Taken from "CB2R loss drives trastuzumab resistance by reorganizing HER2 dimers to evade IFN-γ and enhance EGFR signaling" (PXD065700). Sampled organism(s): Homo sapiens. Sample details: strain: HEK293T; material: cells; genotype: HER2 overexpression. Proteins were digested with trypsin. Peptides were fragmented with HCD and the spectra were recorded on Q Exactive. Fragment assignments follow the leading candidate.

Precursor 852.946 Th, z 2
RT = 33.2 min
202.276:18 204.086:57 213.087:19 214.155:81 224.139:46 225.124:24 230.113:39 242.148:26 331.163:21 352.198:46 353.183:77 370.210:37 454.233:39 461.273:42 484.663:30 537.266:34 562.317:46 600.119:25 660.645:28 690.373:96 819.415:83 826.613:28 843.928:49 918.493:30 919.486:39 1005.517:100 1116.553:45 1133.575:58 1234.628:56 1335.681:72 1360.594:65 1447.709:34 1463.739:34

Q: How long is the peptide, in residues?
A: Length: 17 residues.

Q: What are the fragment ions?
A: y5+ at 461.273, y6+ at 562.317, y8+ at 690.373, y9+ at 819.415, y10+ at 918.493, y11+ at 1005.517, y12+ at 1133.575, y13+ at 1234.628, y14+ at 1335.681, y15+ at 1463.739, b2+ at 242.148, b3+ at 370.210, y12-NH3+ at 1116.553, b2-H2O+ at 224.139, b2-NH3+ at 225.124, b3-H2O+ at 352.198, b3-NH3+ at 353.183, b4-NH3+ at 454.233, a2+ at 214.155, precursor-H2O++ at 843.928, int QT at 230.113, int QTT at 331.163

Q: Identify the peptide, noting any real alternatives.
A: QLQTTQSVEGATGSAVK
P(correct): 99%

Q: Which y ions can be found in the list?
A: y5, y6, y8, y9, y10, y11, y12, y13, y14 and y15.

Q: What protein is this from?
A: Ubiquitin-associated protein 2-like (UBAP2L, Q14157), residues 628 to 644.